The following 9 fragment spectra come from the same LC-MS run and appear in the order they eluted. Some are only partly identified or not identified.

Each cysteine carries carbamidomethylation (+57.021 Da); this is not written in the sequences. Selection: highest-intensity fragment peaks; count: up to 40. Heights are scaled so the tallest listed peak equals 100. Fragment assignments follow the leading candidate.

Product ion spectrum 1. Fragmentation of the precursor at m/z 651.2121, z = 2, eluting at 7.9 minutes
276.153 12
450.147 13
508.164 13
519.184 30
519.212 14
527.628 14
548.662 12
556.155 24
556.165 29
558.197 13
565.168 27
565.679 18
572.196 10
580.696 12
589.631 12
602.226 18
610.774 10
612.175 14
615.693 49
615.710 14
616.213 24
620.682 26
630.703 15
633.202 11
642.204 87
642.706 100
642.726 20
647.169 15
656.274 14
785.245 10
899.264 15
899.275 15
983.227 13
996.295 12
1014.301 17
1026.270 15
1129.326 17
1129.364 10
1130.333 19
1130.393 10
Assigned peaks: 276.153 y_2 +EK, 519.184 y_3 +Y(+79.97), 899.275 y_5 +Y(+79.97)H, 450.147 y_5^2, 1014.301 y_6 +D, 1129.326 y_7 +D, 565.168 y_7^2, 615.693 y_8^2 +T, 1026.270 b_7, 996.295 y_6-H2O, 556.165 y_7-H2O^2, 602.226 precursor-H3PO4^2, 642.204 precursor-H2O^2, 642.706 precursor-NH3^2, 1130.333 y_7 M+1
Shortlist:
1. ATDDY(+79.97)HY(+79.97)EK | 0.99
Precursor mass error: +3.5 ppm | Intensity explained: 56% | Protein: Splicing factor C9orf78 (C9orf78, Q9NZ63) | Position in protein: 273-281

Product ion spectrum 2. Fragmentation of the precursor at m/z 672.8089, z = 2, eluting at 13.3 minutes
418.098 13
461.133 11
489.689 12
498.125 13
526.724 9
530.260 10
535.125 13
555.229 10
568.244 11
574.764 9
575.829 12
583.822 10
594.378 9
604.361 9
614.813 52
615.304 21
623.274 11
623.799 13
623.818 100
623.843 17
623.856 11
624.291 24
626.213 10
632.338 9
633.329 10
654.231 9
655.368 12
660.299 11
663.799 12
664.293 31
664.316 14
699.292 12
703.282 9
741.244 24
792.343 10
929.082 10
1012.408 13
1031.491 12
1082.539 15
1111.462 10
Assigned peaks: 1012.408 b_9, 1111.462 b_10 +V, 623.818 precursor-H3PO4^2, 663.799 precursor-H2O^2, 664.293 precursor-NH3^2
Shortlist:
1. S(+79.97)QKLGDSESVSK | 0.45
2. SQKLGDSESVS(+79.97)K | 0.05
Localization is not certain.

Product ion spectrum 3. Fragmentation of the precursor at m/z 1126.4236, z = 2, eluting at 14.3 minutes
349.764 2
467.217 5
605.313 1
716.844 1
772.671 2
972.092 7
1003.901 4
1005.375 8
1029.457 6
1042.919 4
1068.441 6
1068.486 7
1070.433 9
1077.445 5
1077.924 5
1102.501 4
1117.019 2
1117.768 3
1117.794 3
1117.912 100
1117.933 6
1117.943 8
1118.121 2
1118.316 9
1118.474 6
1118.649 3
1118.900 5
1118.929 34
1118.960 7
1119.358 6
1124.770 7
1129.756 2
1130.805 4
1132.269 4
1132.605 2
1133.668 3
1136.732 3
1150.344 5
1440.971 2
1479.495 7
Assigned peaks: 1102.501 y_10, 1150.344 b_9, 1479.495 b_12 +SEI, 1077.445 precursor-H3PO4^2, 1117.912 precursor-NH3^2
Shortlist:
1. QRGS(+79.97)ET(+79.97)DTDSEIHESASDK | 0.25
2. QRGS(+79.97)ETDT(+79.97)DSEIHESASDK | 0.20
3. QRGSET(+79.97)DT(+79.97)DSEIHESASDK | 0.10
Localization is not certain.

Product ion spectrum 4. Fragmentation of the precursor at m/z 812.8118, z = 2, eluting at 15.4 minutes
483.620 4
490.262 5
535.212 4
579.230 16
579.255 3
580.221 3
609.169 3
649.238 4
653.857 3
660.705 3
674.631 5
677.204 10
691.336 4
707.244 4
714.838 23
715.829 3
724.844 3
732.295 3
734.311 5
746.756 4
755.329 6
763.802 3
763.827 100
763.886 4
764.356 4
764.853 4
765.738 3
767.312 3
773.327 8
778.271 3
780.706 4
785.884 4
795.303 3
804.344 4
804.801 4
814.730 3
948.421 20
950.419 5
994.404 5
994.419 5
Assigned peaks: 490.262 y_4, 691.336 y_6 +SN, 948.421 y_8 +PC, 677.204 b_5, 579.230 b_5-H3PO4, 763.827 precursor-H3PO4^2
Shortlist:
1. SRS(+79.97)VS(+79.97)PCSNVESR | 0.45
2. S(+79.97)RSVS(+79.97)PCSNVESR | 0.40
Localization is not certain.
Protein: Serine/arginine repetitive matrix protein 2 (SRRM2, Q9UQ35) | Position in protein: 950-962

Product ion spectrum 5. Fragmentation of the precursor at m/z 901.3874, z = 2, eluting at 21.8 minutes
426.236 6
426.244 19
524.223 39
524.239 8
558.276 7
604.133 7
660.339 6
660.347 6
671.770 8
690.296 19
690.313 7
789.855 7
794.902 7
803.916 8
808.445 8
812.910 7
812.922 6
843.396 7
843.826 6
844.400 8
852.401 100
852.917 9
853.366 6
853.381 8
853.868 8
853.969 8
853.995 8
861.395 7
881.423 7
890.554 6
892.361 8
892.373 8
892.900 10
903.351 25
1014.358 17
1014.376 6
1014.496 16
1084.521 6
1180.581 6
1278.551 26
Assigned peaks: 660.347 y_5, 1014.496 y_8 +PEQ, 1278.551 y_10 +PS(+79.97), 524.223 b_4, 1014.376 b_8, 1180.581 y_10-H3PO4, 426.244 b_4-H3PO4, 690.296 b_6-H3PO4, 852.401 precursor-H3PO4^2
Shortlist:
1. RTS(+79.97)VPS(+79.97)PEQPQPYR | 0.45
2. RT(+79.97)SVPS(+79.97)PEQPQPYR | 0.45
Localization is not certain.
Protein: DENN domain-containing protein 1A (DENND1A, Q8TEH3) | Position in protein: 518-531

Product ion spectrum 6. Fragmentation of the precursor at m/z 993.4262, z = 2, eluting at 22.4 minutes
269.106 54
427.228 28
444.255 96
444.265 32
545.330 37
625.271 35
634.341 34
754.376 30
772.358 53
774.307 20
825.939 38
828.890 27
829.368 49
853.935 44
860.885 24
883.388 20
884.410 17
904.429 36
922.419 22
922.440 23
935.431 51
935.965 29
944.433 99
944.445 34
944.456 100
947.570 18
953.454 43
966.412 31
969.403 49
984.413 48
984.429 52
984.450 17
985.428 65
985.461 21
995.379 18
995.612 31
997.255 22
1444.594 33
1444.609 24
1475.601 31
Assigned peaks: 444.255 y_4, 625.271 y_5 +T(+79.97), 922.440 y_8 +PLS, 1475.601 y_12, 269.106 b_2 +MH, 883.388 b_7, 427.228 y_4-NH3, 904.429 y_8-H2O, 1444.609 b_12-H3PO4, 944.433 precursor-H3PO4^2, 984.413 precursor-H2O^2
Shortlist:
1. MHIEKDET(+79.97)PLST(+79.97)PTAR | 0.55
2. MHIEKDETPLS(+79.97)T(+79.97)PTAR | 0.25
3. MHIEKDET(+79.97)PLS(+79.97)TPTAR | 0.05
Localization is not certain.
Protein: Dachshund homolog 1 (DACH1, Q9UI36) | Position in protein: 571-586

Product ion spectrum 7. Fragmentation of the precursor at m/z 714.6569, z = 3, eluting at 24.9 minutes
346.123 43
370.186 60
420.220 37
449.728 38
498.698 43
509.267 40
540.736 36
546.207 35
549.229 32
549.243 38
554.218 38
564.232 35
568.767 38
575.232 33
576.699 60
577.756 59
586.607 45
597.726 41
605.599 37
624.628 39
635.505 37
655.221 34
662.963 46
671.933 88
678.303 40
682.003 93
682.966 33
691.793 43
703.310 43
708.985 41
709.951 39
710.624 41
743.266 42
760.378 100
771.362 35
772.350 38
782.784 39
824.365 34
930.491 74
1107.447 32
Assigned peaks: 760.378 y_7, 930.491 y_9 +GL, 509.267 y_10^2 +S, 498.698 b_8^2, 691.793 b_12^2, 1107.447 b_9-H2O, 554.218 b_9-H2O^2, 597.726 b_10-H2O^2, 682.003 precursor-H3PO4^3, 708.985 precursor-NH3^3, 346.123 internal-TDE
Shortlist:
1. KELS(+79.97)QNTDESGLNDEAIAK | 0.30
2. KELSQNTDES(+79.97)GLNDEAIAK | 0.15
3. KELSQNT(+79.97)DESGLNDEAIAK | 0.10
Localization is not certain.

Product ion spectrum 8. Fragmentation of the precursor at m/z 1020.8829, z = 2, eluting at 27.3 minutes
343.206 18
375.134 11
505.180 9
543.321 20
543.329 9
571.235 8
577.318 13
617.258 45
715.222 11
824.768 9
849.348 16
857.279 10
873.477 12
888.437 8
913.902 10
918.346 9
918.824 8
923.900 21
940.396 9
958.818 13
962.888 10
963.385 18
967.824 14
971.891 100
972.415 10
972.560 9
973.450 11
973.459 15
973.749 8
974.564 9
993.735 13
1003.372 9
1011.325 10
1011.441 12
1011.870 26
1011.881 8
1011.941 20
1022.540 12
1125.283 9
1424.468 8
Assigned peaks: 343.206 y_3 +APR, 543.329 y_5 +SL, 888.437 y_8 +ESE, 375.134 b_3 +MNE, 617.258 b_5 +EI, 849.348 y_15-H3PO4^2, 971.891 precursor-H3PO4^2, 1011.870 precursor-H2O^2
Shortlist:
1. MNEEISS(+79.97)DS(+79.97)ESESLAPR | 0.45
2. MNEEIS(+79.97)SDS(+79.97)ESESLAPR | 0.20
3. MNEEIS(+79.97)S(+79.97)DSESESLAPR | 0.15
4. MNEEISS(+79.97)DSES(+79.97)ESLAPR | 0.05
Localization is not certain.
Protein: U3 small nucleolar RNA-interacting protein 2 (RRP9, O43818) | Position in protein: 45-61

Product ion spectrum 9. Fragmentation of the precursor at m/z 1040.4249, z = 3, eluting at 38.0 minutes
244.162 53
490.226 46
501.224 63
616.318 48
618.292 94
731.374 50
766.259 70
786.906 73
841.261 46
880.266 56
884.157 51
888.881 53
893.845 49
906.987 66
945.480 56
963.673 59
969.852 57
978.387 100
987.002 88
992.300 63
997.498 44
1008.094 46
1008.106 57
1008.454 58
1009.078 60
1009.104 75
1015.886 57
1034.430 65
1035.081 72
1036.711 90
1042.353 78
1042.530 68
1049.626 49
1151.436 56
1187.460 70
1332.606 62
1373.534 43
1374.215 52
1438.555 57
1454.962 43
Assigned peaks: 244.162 y_2 +PK, 490.226 y_4 +DM, 618.292 y_5 +Q, 731.374 y_6 +L, 969.852 b_16^2, 1151.436 b_19^2 +EFS, 1438.555 b_24^2, 978.387 b_8-H2O, 997.498 b_9-H3PO4, 1034.430 precursor-H2O^3
Shortlist:
1. LEDS(+79.97)EVRSVAS(+79.97)NQSEM(+15.99)EFSSLQDMPK | 0.25
2. LEDS(+79.97)EVRSVASNQS(+79.97)EM(+15.99)EFSSLQDMPK | 0.15
3. LEDSEVRS(+79.97)VAS(+79.97)NQSEM(+15.99)EFSSLQDMPK | 0.10
4. LEDS(+79.97)EVRSVASNQSEM(+15.99)EFS(+79.97)SLQDMPK | 0.10
Localization is not certain.

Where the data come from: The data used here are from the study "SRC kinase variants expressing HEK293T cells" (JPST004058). Organism: Homo sapiens. Conditions of this sample: strain: HEK293T; material: cell lysate; extract: TiO2 phosphopeptide enrichment. The digest was prepared with trypsin.